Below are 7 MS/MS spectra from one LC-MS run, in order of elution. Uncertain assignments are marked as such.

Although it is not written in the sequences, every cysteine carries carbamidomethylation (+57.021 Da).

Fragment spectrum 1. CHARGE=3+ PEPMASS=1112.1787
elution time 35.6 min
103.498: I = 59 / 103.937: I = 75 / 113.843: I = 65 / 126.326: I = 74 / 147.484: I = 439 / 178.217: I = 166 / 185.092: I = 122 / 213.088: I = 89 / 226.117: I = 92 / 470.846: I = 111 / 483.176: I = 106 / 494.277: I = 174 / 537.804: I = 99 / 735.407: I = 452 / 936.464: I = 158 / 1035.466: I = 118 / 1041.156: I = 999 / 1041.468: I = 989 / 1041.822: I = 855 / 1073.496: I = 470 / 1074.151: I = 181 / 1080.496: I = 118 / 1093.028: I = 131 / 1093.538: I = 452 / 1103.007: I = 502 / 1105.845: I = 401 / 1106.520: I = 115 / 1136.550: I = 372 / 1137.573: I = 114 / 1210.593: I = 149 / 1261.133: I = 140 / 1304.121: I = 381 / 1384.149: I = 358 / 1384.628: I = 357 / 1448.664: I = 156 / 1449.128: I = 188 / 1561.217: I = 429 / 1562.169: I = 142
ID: DPPQECSTFSPTDSGEEPGQLSPGVQFQRR as its M+1 isotope - 0.90
Chemical formula: C140H213N41O52S
Assigned peaks: 185.092 [a2+]; 213.088 [b2+]; 494.277 [y8++]; 537.804 [y9++]; 735.407 [y13++]; 936.464 [y17++]; 1035.466 [y19-H2O++]; 1041.156 [y28+++]; 1073.496 [y29+++]; 1093.028 [y20++]; 1093.538 [y20++ isotope]; 1105.845 [precursor-H2O+++]; 1136.550 [y21++]; 1304.121 [y24++]; 1384.149 [y25++]; 1384.628 [y25++ isotope]; 1448.664 [y26++]; 1561.217 [y28++]

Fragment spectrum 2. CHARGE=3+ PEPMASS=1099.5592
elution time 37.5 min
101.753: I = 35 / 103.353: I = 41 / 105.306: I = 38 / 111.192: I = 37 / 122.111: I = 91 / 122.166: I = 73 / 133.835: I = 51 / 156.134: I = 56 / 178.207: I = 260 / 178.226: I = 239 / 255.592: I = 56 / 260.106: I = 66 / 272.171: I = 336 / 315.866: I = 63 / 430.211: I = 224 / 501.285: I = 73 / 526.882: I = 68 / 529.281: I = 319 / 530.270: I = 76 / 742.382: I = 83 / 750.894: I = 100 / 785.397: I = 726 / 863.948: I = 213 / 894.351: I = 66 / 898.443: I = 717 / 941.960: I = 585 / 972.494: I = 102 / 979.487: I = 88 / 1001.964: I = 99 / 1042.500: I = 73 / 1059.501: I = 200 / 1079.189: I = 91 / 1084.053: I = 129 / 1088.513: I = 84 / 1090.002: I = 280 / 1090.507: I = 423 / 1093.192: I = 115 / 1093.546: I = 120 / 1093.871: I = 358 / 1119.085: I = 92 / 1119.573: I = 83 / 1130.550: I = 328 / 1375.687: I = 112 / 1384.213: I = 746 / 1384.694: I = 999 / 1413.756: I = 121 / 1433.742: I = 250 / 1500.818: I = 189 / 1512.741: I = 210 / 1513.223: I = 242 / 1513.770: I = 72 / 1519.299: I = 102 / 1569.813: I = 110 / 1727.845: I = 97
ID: MQAVVPLNKM(+15.99)TAISPEPQTLASTEQNEVPR as its M+1 isotope - 0.90
Chemical formula: C140H235N39O48S2
Assigned peaks: 260.106 [b2+]; 272.171 [y2+]; 430.211 [b4+]; 501.285 [a5+]; 529.281 [b5+]; 742.382 [y6+]; 750.894 [b14++]; 785.397 [y14++]; 863.948 [b16++]; 898.443 [y16++]; 941.960 [y17++]; 1042.500 [y9-NH3+]; 1059.501 [y9+]; 1093.546 [precursor-NH3+++]; 1093.871 [precursor-NH3+++ isotope]; 1119.085 [b21++]; 1119.573 [b21++ isotope]; 1130.550 [y10+]; 1375.687 [y25-NH3++]; 1384.213 [y25++]; 1384.694 [y25++ isotope]; 1413.756 [b13+]; 1433.742 [y26++]; 1500.818 [b14+]; 1512.741 [b28++]; 1513.223 [b28++ isotope]; 1569.813 [y14+]

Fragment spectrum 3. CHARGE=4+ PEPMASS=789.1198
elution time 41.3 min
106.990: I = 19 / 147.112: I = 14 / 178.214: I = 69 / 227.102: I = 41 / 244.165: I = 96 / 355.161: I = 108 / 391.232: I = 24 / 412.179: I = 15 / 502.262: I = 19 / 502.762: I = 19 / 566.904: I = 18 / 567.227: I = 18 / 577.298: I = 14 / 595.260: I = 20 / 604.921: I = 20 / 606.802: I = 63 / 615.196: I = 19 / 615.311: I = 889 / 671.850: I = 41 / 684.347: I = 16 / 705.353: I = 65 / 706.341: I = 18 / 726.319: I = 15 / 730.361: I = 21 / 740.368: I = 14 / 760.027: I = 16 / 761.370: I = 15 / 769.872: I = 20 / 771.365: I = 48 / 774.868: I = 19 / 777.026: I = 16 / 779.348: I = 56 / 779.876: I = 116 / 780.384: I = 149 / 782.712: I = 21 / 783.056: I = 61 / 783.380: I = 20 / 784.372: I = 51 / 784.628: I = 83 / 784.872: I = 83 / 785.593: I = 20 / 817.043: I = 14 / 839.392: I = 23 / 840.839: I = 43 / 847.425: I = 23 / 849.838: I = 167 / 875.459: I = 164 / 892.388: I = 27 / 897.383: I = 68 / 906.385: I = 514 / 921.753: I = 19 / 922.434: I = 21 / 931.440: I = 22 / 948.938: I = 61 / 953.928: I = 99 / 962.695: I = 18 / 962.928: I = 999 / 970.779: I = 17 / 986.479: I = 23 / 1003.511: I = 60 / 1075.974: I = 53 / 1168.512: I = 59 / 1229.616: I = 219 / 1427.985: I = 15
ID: EAADGHPAM(+15.99)SSHFTQDLLPEQGIQDAFPK - 0.90
Chemical formula: C137H205N37O47S
Assigned peaks: 147.112 [y1+]; 227.102 [int(PE)]; 244.165 [y2+]; 355.161 [int(PEQ)]; 391.232 [y3+]; 412.179 [int(PEQG)]; 502.262 [y9++]; 502.762 [y9++ isotope]; 566.904 [b16+++]; 577.298 [y5+]; 606.802 [y11-NH3++]; 615.311 [y11++]; 671.850 [y12++]; 705.353 [y6+]; 779.348 [b22+++]; 784.628 [precursor-H2O++++]; 784.872 [precursor-NH3++++]; 817.043 [b23+++]; 840.839 [b16-H2O++]; 849.838 [b16++]; 875.459 [y8+]; 897.383 [b17-H2O++]; 906.385 [b17++]; 921.753 [b26+++]; 953.928 [b18-H2O++]; 962.928 [b18++]; 970.779 [b27+++]; 986.479 [y9-NH3+]; 1003.511 [y9+]; 1075.974 [b20++]; 1168.512 [b22++]; 1229.616 [y11+]

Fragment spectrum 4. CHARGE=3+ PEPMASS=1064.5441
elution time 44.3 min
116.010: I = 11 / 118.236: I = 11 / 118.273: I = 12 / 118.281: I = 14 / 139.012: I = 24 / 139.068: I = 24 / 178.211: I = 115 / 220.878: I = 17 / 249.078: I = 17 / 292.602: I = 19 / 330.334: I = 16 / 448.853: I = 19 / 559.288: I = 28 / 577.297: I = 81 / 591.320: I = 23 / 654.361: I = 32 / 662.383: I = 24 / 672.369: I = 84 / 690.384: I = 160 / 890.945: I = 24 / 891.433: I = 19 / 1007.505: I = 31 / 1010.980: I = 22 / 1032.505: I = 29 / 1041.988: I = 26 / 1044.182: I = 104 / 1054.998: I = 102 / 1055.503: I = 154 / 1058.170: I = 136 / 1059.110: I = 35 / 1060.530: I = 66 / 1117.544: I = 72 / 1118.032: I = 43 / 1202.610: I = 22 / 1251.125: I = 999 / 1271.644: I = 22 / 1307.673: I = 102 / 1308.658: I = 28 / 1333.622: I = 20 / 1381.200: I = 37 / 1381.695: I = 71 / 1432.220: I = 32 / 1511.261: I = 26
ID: AVASTFIPGLNPQNPHYIPGYTGHCPLLR as its M+1 isotope - 0.40; or none of these - 0.60
Assigned peaks: 559.288 [b6-H2O+]; 577.297 [b6+]; 662.383 [a7+]; 672.369 [b7-H2O+]; 690.384 [b7+]; 890.945 [y15++]; 891.433 [y15++ isotope]; 1007.505 [y27+++]; 1060.530 [y18++]; 1117.544 [y19++]; 1118.032 [y19++ isotope]; 1202.610 [y21++]; 1251.125 [y22++]; 1307.673 [y23++]; 1381.200 [y24++]; 1381.695 [y24++ isotope]

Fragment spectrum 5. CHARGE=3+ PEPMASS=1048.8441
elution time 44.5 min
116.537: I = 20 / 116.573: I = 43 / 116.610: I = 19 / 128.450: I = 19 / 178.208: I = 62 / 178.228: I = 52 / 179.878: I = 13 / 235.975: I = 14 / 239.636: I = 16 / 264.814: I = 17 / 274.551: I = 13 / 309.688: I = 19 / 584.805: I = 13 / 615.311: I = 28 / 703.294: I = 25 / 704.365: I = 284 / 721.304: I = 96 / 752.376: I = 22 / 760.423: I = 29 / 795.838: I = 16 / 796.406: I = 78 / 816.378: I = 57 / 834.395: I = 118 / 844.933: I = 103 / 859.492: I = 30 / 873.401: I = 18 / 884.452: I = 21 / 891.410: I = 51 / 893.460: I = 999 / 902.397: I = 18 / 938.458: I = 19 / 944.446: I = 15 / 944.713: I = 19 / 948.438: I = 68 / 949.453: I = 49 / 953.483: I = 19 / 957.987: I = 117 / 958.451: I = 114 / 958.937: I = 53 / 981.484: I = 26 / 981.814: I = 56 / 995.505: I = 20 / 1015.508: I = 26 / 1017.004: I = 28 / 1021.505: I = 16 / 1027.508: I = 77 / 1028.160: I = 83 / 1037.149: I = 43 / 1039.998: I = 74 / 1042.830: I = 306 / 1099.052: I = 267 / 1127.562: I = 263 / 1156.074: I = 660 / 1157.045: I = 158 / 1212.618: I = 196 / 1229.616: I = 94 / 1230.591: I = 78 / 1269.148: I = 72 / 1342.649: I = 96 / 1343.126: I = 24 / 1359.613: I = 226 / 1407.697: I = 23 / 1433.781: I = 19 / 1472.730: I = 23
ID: TTEEM(+15.99)LLGGPGQEPPPSPSLDDYVRSISR - 0.90
Chemical formula: C134H214N36O49S
Assigned peaks: 309.688 [y5++]; 703.294 [b6-H2O+]; 704.365 [y12++]; 721.304 [b6+]; 796.406 [y14++]; 816.378 [b7-H2O+]; 834.395 [b7+]; 844.933 [y15++]; 873.401 [b8-H2O+]; 884.452 [y16-H2O++]; 891.410 [b8+]; 893.460 [y16++]; 938.458 [y26+++]; 948.438 [b9+]; 949.453 [y17-NH3++]; 957.987 [y17++]; 981.484 [y27+++]; 981.814 [y27+++ isotope]; 1027.508 [precursor-CH4SO+++]; 1042.830 [precursor-H2O+++]; 1099.052 [y20++]; 1127.562 [y21++]; 1156.074 [y22++]; 1212.618 [y23++]; 1230.591 [b12+]; 1269.148 [y24++]; 1342.649 [y25++]; 1359.613 [b13+]; 1407.697 [y12+]

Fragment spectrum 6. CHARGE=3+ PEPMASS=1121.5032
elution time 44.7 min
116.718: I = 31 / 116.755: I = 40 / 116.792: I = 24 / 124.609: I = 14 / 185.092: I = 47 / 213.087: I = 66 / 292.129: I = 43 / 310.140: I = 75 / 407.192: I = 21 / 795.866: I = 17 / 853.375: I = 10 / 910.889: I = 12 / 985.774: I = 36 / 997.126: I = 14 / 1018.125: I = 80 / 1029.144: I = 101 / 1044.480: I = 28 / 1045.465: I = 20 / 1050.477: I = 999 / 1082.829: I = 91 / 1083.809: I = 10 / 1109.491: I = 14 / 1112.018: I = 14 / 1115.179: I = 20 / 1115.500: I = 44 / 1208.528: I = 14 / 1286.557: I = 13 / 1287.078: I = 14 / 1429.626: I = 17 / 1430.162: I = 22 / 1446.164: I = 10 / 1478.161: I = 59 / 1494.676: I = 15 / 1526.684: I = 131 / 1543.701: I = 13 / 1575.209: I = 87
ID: DPPPPGTQGVVYFADDDNTYSRELFEEM(+15.99)R as its M+1 isotope - 0.40; or none of these - 0.60
Assigned peaks: 185.092 [a2+]; 213.087 [b2+]; 292.129 [b3-H2O+]; 310.140 [b3+]; 407.192 [b4+]; 795.866 [y12++]; 853.375 [y13++]; 910.889 [y14++]; 1018.125 [y26+++]; 1050.477 [y27+++]; 1082.829 [y28+++]; 1115.179 [precursor-H2O+++]; 1115.500 [precursor-NH3+++]; 1208.528 [y19++]; 1286.557 [y21++]; 1287.078 [y21++ isotope]; 1429.626 [y24++]; 1446.164 [y25-CH4SO++]; 1478.161 [y25++]; 1494.676 [y26-CH4SO++]; 1526.684 [y26++]; 1575.209 [y27++]

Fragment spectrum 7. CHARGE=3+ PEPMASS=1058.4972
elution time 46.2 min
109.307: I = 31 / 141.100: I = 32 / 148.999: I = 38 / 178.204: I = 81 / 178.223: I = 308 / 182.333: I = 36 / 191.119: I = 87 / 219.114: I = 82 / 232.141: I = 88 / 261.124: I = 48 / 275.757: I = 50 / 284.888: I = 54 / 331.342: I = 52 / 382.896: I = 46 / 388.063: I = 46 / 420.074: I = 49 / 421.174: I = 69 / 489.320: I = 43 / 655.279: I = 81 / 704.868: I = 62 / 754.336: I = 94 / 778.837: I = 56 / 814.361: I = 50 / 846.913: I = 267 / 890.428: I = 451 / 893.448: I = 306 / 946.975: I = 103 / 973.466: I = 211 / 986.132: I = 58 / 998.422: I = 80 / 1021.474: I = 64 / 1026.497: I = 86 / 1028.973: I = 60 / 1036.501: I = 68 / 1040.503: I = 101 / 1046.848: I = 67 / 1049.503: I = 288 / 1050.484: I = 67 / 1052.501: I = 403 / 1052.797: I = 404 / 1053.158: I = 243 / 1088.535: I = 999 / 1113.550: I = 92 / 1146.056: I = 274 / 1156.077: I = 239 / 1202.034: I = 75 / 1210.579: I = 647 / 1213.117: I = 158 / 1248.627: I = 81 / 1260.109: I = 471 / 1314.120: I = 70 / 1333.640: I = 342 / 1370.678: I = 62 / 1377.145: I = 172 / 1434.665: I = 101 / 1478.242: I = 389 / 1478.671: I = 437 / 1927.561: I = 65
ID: FASDSFVEDPWLSPKYDAQESQVSLDGR - 0.90
Chemical formula: C141H205N35O49
Assigned peaks: 191.119 [a2+]; 219.114 [b2+]; 232.141 [y2+]; 421.174 [b4+]; 655.279 [b6+]; 754.336 [b7+]; 846.913 [y15++]; 890.428 [y16++]; 946.975 [y17++]; 973.466 [y9-NH3+]; 998.422 [b9+]; 1052.501 [precursor-H2O+++]; 1052.797 [precursor-NH3+++]; 1088.535 [y19++]; 1146.056 [y20++]; 1202.034 [y21-NH3++]; 1210.579 [y21++]; 1260.109 [y22++]; 1314.120 [b23++]; 1333.640 [y23++]; 1377.145 [y24++]; 1434.665 [y25++]

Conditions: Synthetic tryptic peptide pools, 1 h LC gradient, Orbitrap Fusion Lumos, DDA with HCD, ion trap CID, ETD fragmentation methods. Sample details: run type: standard; material: synthetic tryptic peptide pool. Fragmentation technique: HCD. No biological sample was used; the peptides were synthesised.